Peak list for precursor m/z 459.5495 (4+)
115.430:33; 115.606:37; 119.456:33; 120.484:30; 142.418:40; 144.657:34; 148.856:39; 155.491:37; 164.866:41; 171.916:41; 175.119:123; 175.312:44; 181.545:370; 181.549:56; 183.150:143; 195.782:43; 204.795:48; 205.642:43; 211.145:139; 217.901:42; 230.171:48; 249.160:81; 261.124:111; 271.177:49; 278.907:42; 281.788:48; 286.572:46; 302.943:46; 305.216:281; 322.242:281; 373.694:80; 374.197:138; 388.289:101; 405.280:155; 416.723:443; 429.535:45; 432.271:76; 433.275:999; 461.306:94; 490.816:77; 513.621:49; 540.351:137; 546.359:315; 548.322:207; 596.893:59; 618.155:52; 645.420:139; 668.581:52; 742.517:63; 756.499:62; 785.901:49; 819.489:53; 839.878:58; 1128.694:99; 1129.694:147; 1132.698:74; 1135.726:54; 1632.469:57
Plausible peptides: {"[TMTpro]-QLPLVK[TMTpro]PYLR": 0.99}
Modifications: a TMTpro tag on the N-terminus and a TMTpro tag on K6
Mass error: -0.0 ppm
Matched intensity: 42%
Backbone bonds with an ion: 7 of 9
Observed mass: 1834.169 Da
Residues the ladder does not order: P7-L9
Ions assigned: 433.275 -> b1 | 546.359 -> b2 | 305.216 -> intact tag | 548.322 -> y4 | 405.280 -> a1 | 645.420 -> y8(2+) | 540.351 -> y6(2+) | 175.119 -> y1 | 490.816 -> y5(2+) | 742.517 -> internal-PLVK[TMTpro] | 756.499 -> b4 | 596.893 -> y7(2+) | 271.177 -> y2-NH3

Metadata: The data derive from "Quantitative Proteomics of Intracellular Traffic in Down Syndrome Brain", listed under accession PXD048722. The sample was obtained from Mus musculus. Sample conditions: strain: Ts65Dn x B6C3F1 offspring; material: cerebral cortex synaptic fraction; extract: Triton-insoluble synaptic fraction. Digestion: trypsin. Acquisition instrument: Orbitrap Fusion.